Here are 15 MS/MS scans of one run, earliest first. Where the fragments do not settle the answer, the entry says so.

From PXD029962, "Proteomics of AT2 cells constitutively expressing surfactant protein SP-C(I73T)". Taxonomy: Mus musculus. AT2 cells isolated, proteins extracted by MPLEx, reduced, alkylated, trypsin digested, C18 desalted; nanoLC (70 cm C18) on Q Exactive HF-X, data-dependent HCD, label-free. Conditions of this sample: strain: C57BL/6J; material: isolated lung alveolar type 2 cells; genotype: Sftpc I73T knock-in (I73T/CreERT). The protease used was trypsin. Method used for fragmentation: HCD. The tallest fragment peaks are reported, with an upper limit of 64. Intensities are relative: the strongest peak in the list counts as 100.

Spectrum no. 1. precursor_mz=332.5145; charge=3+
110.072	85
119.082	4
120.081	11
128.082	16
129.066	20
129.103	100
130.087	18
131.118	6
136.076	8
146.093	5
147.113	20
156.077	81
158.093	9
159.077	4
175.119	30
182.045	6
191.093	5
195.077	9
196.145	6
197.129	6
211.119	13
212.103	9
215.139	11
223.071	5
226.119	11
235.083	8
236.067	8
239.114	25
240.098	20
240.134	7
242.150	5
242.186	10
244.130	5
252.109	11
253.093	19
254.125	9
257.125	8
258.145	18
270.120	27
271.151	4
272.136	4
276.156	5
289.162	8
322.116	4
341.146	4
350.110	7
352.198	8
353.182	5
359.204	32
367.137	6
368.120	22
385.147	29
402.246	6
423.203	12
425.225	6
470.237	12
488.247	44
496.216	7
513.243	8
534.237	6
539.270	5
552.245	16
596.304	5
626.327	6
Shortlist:
1. IQQLKN[Deamidated]NH, probability 95%
Modified residues: deamidation on N6
Explained intensity: 34%
Bonds covered: 6 of 7
Observed mass: 994.522 Da
Interpreted peaks: 110.072 -> immonium H | 156.077 -> y1 | 242.150 -> b2 | 252.109 -> y2-H2O | 253.093 -> y2-NH3 | 257.125 -> y4²⁺ | 270.120 -> y2 | 352.198 -> b3-H2O | 353.182 -> b3-NH3 | 367.137 -> y3-H2O | 368.120 -> y3-NH3 | 385.147 -> y3 | 496.216 -> y4-NH3 | 513.243 -> y4 | 626.327 -> y5

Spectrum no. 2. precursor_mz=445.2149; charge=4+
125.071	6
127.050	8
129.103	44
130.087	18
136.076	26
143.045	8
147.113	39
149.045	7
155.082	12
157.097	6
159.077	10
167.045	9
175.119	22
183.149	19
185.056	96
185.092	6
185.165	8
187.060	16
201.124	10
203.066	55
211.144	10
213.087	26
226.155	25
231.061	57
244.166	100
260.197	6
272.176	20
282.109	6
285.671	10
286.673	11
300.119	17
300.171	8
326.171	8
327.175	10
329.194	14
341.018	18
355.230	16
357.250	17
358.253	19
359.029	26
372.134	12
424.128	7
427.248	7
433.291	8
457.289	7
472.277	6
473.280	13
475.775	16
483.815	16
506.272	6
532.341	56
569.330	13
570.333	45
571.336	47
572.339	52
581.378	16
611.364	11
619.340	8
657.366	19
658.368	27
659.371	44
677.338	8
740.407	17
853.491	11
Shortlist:
1. [Carbamidomethyl]-C[Carbamidomethyl]GPGYSTPLEAMKGPR, probability 30%
2. C[Carbamidomethyl]GPGYSTPLE[Carbamidomethyl]AMKGPR, probability 5%
3. other, probability 65%
Observed mass: 1776.830 Da
Interpreted peaks under the best match: 136.076 -> immonium Y | 175.119 -> y1 | 329.194 -> y3 | 372.134 -> b3 | 457.289 -> y4 | 659.371 -> y6

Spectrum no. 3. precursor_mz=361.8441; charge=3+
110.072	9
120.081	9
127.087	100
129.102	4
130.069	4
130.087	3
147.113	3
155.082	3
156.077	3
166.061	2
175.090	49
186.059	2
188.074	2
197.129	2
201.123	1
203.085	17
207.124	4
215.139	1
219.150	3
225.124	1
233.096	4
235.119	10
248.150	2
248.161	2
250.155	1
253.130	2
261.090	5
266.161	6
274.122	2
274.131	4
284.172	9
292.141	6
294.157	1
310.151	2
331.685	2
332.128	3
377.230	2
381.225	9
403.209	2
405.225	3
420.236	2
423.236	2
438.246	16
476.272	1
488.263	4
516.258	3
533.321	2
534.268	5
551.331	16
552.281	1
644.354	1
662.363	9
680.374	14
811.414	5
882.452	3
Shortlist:
1. M[Oxidation]C[Carbamidomethyl]LSVEVTK picked at isotope +1, probability 45%
2. other, probability 55%
Observed mass: 1082.510 Da (M+1 peak)
Interpreted peaks: 129.102 -> y1-H2O | 130.087 -> y1-NH3 | 147.113 -> y1 | 248.161 -> y2 | 476.272 -> y4

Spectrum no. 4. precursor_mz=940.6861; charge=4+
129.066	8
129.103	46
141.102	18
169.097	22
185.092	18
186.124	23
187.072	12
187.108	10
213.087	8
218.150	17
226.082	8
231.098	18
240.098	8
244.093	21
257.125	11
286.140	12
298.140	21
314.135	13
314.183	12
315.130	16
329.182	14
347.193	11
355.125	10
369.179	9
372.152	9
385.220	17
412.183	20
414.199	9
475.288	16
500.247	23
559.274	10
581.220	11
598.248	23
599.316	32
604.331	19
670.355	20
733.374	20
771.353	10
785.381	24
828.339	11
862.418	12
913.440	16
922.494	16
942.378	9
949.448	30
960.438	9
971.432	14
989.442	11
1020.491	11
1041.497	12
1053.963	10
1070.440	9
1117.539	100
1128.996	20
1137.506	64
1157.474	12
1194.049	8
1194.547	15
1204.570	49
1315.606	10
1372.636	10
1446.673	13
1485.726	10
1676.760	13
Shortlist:
1. GKQADVADQQTTELPAENGETENQSPASEEEKEAK picked at isotope +1, probability 85%
2. other, probability 15%
Modified residues: none
Explained intensity: 82%
Bonds covered: 23 of 34
Observed mass: 3758.715 Da (M+1 peak)
Interpreted peaks: 129.103 -> y1-H2O | 169.097 -> b2-NH3 | 185.092 -> int SP | 186.124 -> b2 | 187.072 -> int AD | 213.087 -> int TE-H2O | 218.150 -> y2 | 231.098 -> int TE | 244.093 -> int DQ | 257.125 -> int QQ | 286.140 -> int ADV | 298.140 -> int PAE | 314.183 -> b3 | 315.130 -> int QAD | 329.182 -> y3-H2O | 347.193 -> y3 | 372.152 -> int DQQ | 385.220 -> b4 | 412.183 -> int PAEN | 414.199 -> int QADV | 475.288 -> y4 | 500.247 -> b5 | 559.274 -> y10²⁺ | 598.248 -> int PAENGE | 599.316 -> b6 | 604.331 -> y5 | 670.355 -> b7 | 733.374 -> y6 | 785.381 -> b8 | 862.418 -> y7 | 913.440 -> b9 | 949.448 -> y8 | 1020.491 -> y9 | 1041.497 -> b10 | 1117.539 -> y10 | 1128.996 -> y21-NH3²⁺ | 1137.506 -> y21²⁺ | 1194.049 -> y22²⁺ | 1194.547 -> y22²⁺ isotope | 1204.570 -> y11 | 1315.606 -> y12-NH3 | 1372.636 -> b13 | 1446.673 -> y13 | 1485.726 -> b14 | 1676.760 -> y15

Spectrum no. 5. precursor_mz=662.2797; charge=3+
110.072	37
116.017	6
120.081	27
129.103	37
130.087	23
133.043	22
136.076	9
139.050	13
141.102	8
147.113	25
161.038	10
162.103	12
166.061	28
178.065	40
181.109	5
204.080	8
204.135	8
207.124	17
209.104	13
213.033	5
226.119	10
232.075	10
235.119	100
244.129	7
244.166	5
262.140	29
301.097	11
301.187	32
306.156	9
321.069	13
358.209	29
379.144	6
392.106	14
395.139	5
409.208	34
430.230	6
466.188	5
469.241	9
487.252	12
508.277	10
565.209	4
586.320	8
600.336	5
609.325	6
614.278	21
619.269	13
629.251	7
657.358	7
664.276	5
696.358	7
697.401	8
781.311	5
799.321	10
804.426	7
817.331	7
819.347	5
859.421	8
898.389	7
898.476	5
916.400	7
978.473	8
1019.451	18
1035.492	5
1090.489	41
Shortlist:
1. C[Carbamidomethyl]C[Carbamidomethyl]AADDKEAC[Carbamidomethyl]FAVE[Carbamidomethyl]GPK, probability 70%
2. other, probability 30%
Observed mass: 1983.817 Da
Interpreted peaks: 120.081 -> immonium F | 129.103 -> y1-H2O | 130.087 -> y1-NH3 | 133.043 -> a1 | 147.113 -> y1 | 244.129 -> y4²⁺ | 244.166 -> y2 | 301.187 -> y3 | 321.069 -> b2 | 379.144 -> int AC[Carbamidomethyl]F | 392.106 -> b3 | 469.241 -> y4-H2O | 487.252 -> y4 | 586.320 -> y5 | 657.358 -> y6 | 804.426 -> y7 | 1035.492 -> y9

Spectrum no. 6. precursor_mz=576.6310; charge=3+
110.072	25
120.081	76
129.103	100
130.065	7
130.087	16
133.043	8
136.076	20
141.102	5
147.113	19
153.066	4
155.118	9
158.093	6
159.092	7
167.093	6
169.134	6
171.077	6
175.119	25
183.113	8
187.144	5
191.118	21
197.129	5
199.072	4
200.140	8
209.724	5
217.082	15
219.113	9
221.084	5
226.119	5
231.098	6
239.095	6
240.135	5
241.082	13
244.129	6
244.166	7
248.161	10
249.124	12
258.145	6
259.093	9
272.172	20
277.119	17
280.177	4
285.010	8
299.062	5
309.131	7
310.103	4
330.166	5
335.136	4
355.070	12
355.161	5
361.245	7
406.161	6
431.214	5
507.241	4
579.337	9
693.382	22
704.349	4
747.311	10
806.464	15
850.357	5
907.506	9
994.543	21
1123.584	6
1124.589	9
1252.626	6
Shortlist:
1. KAFEEESTLNH[Carbamidomethyl]IPR, probability 75%
2. other, probability 25%
Observed mass: 1726.871 Da
Interpreted peaks: 110.072 -> immonium H | 120.081 -> immonium F | 158.093 -> y1-NH3 | 175.119 -> y1 | 183.113 -> b2-NH3 | 200.140 -> b2 | 272.172 -> y2 | 406.161 -> int FEE | 431.214 -> int ESTL | 579.337 -> y4 | 693.382 -> y5 | 806.464 -> y6 | 907.506 -> y7 | 994.543 -> y8 | 1123.584 -> y9 | 1252.626 -> y10

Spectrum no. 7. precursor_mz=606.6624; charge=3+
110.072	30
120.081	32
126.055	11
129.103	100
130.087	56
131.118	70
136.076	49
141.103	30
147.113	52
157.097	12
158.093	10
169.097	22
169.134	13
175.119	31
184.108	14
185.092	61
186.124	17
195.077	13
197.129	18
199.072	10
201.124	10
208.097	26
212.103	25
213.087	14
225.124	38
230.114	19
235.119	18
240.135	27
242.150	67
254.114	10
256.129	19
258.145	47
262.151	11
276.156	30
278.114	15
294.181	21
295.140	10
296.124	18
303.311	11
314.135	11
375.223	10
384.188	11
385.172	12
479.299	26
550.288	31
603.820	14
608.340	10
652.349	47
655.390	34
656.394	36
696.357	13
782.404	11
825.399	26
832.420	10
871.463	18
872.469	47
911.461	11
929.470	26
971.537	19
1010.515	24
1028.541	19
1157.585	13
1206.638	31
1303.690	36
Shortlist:
1. IQTTAPPVK[Carbamidomethyl]ESSFVEK, probability 75%
2. other, probability 25%
Observed mass: 1816.965 Da
Interpreted peaks: 120.081 -> immonium F | 129.103 -> y1-H2O | 130.087 -> y1-NH3 | 147.113 -> y1 | 225.124 -> b2-NH3 | 242.150 -> b2 | 258.145 -> y2-H2O | 276.156 -> y2 | 294.181 -> int PPV | 375.223 -> y3 | 479.299 -> int PPVK[Carbamidomethyl] | 603.820 -> y10²⁺ | 608.340 -> int PPVK[Carbamidomethyl]E | 652.349 -> y11²⁺ | 696.357 -> y6 | 825.399 -> y7 | 1010.515 -> y8 | 1206.638 -> y10 | 1303.690 -> y11

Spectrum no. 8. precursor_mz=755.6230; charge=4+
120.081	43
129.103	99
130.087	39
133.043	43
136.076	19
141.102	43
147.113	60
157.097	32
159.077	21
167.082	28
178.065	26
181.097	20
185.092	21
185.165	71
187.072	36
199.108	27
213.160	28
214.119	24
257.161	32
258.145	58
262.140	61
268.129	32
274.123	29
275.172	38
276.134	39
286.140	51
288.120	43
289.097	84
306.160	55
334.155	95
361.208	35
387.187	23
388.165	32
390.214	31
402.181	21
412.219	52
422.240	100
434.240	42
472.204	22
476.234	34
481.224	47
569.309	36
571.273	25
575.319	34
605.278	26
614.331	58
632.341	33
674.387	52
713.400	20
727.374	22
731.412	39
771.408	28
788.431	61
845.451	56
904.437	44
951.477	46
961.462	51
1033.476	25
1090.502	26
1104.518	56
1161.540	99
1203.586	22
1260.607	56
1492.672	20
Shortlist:
1. [Carbamidomethyl]-KTFPTVNPSTGEVIC[Carbamidomethyl]QVAEGNKEDVDK, probability 70%
2. K[Carbamidomethyl]TFPTVNPSTGEVIC[Carbamidomethyl]QVAEGNKEDVDK, probability 5%
3. other, probability 25%
Observed mass: 3018.463 Da
Interpreted peaks under the best match: 120.081 -> immonium F | 129.103 -> y1-H2O | 130.087 -> y1-NH3 | 133.043 -> immonium C(cam) | 147.113 -> y1 | 262.140 -> y2 | 268.129 -> int PST-H2O | 286.140 -> int PST | 288.120 -> int TGE | 361.208 -> y3 | 387.187 -> int TGEV | 388.165 -> int C[Carbamidomethyl]QV | 402.181 -> int IC[Carbamidomethyl]Q | 412.219 -> int PTVN | 434.240 -> b3 | 472.204 -> int PSTGE | 476.234 -> y4 | 571.273 -> int PSTGEV | 605.278 -> y5 | 614.331 -> b5-H2O | 632.341 -> b5 | 713.400 -> b6-H2O | 731.412 -> b6 | 845.451 -> b7 | 904.437 -> y8 | 1033.476 -> y9 | 1104.518 -> y10 | 1203.586 -> y11

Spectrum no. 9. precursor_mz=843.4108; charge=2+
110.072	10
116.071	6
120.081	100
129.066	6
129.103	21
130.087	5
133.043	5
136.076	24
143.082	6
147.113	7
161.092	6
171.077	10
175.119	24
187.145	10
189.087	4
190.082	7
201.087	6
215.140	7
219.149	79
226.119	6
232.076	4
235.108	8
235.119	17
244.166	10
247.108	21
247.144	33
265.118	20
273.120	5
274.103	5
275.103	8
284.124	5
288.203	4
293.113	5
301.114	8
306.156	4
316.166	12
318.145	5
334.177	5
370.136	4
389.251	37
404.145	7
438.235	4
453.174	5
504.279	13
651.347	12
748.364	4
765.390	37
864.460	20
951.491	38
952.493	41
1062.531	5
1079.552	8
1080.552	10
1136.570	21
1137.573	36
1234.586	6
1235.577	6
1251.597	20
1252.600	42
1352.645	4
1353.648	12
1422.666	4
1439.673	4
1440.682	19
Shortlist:
1. VFSTN[Deamidated]GQSVNFDTIR, probability 99%
Modified residues: deamidation on N5
Explained intensity: 63%
Bonds covered: 13 of 14
Observed mass: 1684.807 Da
Interpreted peaks: 120.081 -> immonium F | 161.092 -> int ST-CO | 171.077 -> int ST-H2O | 175.119 -> y1 | 187.145 -> int TI-CO | 189.087 -> int ST | 215.140 -> int TI | 219.149 -> a2 | 235.108 -> int FS | 247.144 -> b2 | 273.120 -> int GQS | 274.103 -> int TN[Deamidated]G | 288.203 -> y2 | 301.114 -> int N[Deamidated]GQ | 316.166 -> b3-H2O | 334.177 -> b3 | 389.251 -> y3 | 504.279 -> y4 | 651.347 -> y5 | 748.364 -> y6-NH3 | 765.390 -> y6 | 864.460 -> y7 | 951.491 -> y8 | 952.493 -> y8 isotope | 1062.531 -> y9-NH3 | 1079.552 -> y9 | 1080.552 -> y9 isotope | 1136.570 -> y10 | 1251.597 -> y11 | 1352.645 -> y12 | 1439.673 -> y13

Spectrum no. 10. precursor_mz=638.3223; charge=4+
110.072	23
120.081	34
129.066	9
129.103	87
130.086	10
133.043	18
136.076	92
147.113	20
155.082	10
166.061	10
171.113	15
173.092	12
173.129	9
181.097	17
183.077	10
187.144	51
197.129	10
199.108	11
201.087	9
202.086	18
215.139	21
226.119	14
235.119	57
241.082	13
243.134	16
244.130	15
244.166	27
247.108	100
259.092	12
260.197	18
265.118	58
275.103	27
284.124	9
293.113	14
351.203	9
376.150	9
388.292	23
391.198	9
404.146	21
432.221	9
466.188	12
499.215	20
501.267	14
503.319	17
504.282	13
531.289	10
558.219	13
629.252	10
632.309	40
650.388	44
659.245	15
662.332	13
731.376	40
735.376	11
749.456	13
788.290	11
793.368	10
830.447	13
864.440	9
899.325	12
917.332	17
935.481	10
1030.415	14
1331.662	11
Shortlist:
1. KGESVMVVPTLSEEEAK[Carbamidomethyl]QC[Carbamidomethyl]FPK, probability 40%
2. other, probability 60%
Observed mass: 2549.260 Da
Interpreted peaks: 120.081 -> immonium F | 129.103 -> y1-H2O | 130.086 -> y1-NH3 | 133.043 -> immonium C(cam) | 147.113 -> y1 | 244.166 -> y2 | 501.267 -> b5 | 632.309 -> b6 | 731.376 -> b7 | 830.447 -> b8 | 864.440 -> y6 | 935.481 -> y7

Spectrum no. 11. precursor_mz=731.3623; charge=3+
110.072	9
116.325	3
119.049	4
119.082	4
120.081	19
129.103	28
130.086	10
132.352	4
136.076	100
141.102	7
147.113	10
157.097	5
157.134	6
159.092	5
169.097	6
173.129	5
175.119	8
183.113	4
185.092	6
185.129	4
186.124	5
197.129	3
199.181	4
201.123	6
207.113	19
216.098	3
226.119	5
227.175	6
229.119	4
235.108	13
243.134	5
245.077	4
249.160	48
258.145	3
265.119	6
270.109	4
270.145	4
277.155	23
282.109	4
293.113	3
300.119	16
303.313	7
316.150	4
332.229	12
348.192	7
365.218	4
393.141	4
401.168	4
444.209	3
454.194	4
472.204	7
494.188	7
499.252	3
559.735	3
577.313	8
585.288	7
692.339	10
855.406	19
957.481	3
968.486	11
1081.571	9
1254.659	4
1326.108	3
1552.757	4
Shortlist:
1. LYAYEPSDTALLYDNMK[Carbamidomethyl]K, probability 75%
2. other, probability 25%
Observed mass: 2191.065 Da
Interpreted peaks: 129.103 -> y1-H2O | 130.086 -> y1-NH3 | 136.076 -> immonium Y | 147.113 -> y1 | 157.097 -> int PS-CO | 157.134 -> int AL-CO | 185.092 -> int PS | 185.129 -> int AL | 199.181 -> int LL-CO | 207.113 -> int YA-CO | 227.175 -> int LL | 235.108 -> int YA | 249.160 -> a2 | 265.119 -> int YE-CO | 277.155 -> b2 | 282.109 -> int PSD-H2O | 293.113 -> int YE | 300.119 -> int PSD | 332.229 -> y2 | 348.192 -> b3 | 393.141 -> int YDN | 401.168 -> int PSDT | 472.204 -> int PSDTA | 577.313 -> y4 | 585.288 -> int PSDTAL | 692.339 -> y5 | 855.406 -> y6 | 968.486 -> y7 | 1081.571 -> y8 | 1552.757 -> y13

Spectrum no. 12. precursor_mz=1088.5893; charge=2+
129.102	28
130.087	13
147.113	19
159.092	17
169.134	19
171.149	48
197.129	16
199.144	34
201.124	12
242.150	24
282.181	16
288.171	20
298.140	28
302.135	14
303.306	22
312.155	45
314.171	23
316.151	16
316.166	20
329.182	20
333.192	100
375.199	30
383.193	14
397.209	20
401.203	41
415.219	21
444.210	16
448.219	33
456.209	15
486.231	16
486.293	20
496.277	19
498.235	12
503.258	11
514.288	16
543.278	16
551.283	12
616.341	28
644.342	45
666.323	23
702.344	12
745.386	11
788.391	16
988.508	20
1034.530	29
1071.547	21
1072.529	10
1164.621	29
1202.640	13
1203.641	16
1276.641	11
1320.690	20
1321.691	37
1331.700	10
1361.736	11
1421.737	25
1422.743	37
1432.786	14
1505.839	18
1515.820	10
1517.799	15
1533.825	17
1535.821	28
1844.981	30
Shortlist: unassigned
Observed mass: 2175.164 Da

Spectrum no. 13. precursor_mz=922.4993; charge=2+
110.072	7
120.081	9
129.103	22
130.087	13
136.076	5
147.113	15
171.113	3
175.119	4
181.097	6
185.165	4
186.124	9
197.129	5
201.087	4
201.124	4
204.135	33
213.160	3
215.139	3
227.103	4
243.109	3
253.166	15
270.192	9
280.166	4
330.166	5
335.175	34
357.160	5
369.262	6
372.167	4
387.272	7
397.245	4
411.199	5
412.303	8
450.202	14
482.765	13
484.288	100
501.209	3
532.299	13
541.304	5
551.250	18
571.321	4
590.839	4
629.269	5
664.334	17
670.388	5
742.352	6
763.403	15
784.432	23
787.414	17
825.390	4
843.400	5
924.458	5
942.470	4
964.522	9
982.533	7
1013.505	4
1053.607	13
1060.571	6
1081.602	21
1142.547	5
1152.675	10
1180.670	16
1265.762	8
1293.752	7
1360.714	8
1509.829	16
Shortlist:
1. IRVN[Deamidated]SVNPTVVLTDMGK, probability 99%
Modified residues: deamidation on N4
Explained intensity: 80%
Bonds covered: 14 of 16
Observed mass: 1842.984 Da
Interpreted peaks: 129.103 -> y1-H2O | 130.087 -> y1-NH3 | 147.113 -> y1 | 185.165 -> int VL-CO | 186.124 -> y2-H2O | 197.129 -> int LT-H2O | 201.124 -> int TV | 204.135 -> y2 | 213.160 -> int VL | 215.139 -> int LT | 253.166 -> b2-NH3 | 270.192 -> b2 | 330.166 -> int LTD | 335.175 -> y3 | 369.262 -> b3 | 397.245 -> int PTVV | 450.202 -> y4 | 482.765 -> b9-H2O²⁺ | 484.288 -> b4 | 532.299 -> b10-H2O²⁺ | 541.304 -> b10²⁺ | 551.250 -> y5 | 571.321 -> b5 | 590.839 -> b11²⁺ | 664.334 -> y6 | 670.388 -> b6 | 763.403 -> y7 | 784.432 -> b7 | 964.522 -> b9-H2O | 982.533 -> b9 | 1053.607 -> a10 | 1060.571 -> y10 | 1081.602 -> b10 | 1152.675 -> a11 | 1180.670 -> b11 | 1265.762 -> a12 | 1293.752 -> b12 | 1360.714 -> y13 | 1509.829 -> b14

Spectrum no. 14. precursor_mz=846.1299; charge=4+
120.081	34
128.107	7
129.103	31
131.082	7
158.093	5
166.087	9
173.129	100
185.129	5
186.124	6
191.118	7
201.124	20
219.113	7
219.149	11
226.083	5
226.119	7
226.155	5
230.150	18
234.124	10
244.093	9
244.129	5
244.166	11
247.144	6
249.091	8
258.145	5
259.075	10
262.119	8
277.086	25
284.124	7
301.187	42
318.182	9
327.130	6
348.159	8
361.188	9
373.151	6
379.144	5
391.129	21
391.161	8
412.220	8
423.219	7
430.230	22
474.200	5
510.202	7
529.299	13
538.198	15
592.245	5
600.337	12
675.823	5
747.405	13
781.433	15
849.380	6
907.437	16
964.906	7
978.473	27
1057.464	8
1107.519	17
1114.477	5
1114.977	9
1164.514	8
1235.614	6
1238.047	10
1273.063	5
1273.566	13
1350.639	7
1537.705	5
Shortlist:
1. TVM[Oxidation]ENFVAFVDK[Carbamidomethyl]C[Carbamidomethyl]C[Carbamidomethyl]AADDKEAC[Carbamidomethyl]FAVEGPK, probability 65%
2. other, probability 35%
Observed mass: 3380.490 Da
Interpreted peaks: 120.081 -> immonium F | 129.103 -> y1-H2O | 173.129 -> a2 | 191.118 -> int AF-CO | 201.124 -> b2 | 219.113 -> int AF | 219.149 -> int FV-CO | 226.083 -> int EN-H2O | 226.155 -> y2-H2O | 230.150 -> int KE-CO | 234.124 -> int NF-CO | 244.093 -> int EN | 244.129 -> int DK | 244.166 -> y2 | 247.144 -> int FV | 249.091 -> int M[Oxidation]E-CO | 258.145 -> int KE | 259.075 -> int M[Oxidation]E-H2O | 262.119 -> int NF | 277.086 -> int M[Oxidation]E | 284.124 -> int EGP | 301.187 -> y3 | 318.182 -> int FVA | 348.159 -> b3 | 361.188 -> int NFV | 373.151 -> int ENF-H2O | 379.144 -> int AC[Carbamidomethyl]F | 391.129 -> int M[Oxidation]EN | 391.161 -> int ENF | 412.220 -> y4-H2O | 430.230 -> y4 | 529.299 -> y5 | 538.198 -> int M[Oxidation]ENF | 600.337 -> y6 | 675.823 -> y12²⁺ | 747.405 -> y7 | 907.437 -> y8 | 978.473 -> y9 | 1107.519 -> y10 | 1114.477 -> y19²⁺ | 1114.977 -> y19²⁺ isotope | 1235.614 -> y11 | 1238.047 -> b21²⁺ | 1273.063 -> y22²⁺ | 1273.566 -> y22²⁺ isotope | 1350.639 -> y12

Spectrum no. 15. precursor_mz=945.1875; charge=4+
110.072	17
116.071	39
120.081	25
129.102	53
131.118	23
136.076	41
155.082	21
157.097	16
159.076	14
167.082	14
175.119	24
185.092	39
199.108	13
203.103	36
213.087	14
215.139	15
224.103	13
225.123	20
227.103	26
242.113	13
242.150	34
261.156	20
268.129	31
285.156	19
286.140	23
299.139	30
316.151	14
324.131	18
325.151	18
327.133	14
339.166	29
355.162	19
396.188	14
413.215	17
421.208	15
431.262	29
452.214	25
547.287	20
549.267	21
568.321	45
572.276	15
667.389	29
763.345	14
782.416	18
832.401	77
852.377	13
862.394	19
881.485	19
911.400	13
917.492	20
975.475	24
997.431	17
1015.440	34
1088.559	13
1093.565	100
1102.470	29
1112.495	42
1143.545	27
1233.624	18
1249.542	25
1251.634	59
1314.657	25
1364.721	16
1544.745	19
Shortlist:
1. VGGAKPAGGDFGEVLN[Deamidated]STANATSTMTTEPPPEQMTESP, probability 20%
2. VGGAKPAGGDFGEVLNSTAN[Deamidated]ATSTMTTEPPPEQMTESP, probability 20%
3. VGGAKPAGGDFGEVLNSTANATSTMTTEPPPEQMTESP picked at isotope +1, probability 15%
4. other, probability 45%
Observed mass: 3776.721 Da
Interpreted peaks under the best match: 116.071 -> y1 | 120.081 -> immonium F | 129.102 -> a2 | 157.097 -> b2 | 185.092 -> y2-H2O | 203.103 -> y2 | 268.129 -> int GEV-H2O | 285.156 -> b4 | 286.140 -> int GEV | 316.151 -> int LN[Deamidated]S | 355.162 -> int PEQ | 421.208 -> int EPPP | 452.214 -> int PPEQ | 549.267 -> int PPPEQ | 572.276 -> b13²⁺ | 997.431 -> y9-H2O | 1015.440 -> y9 | 1112.495 -> y10 | 1143.545 -> b13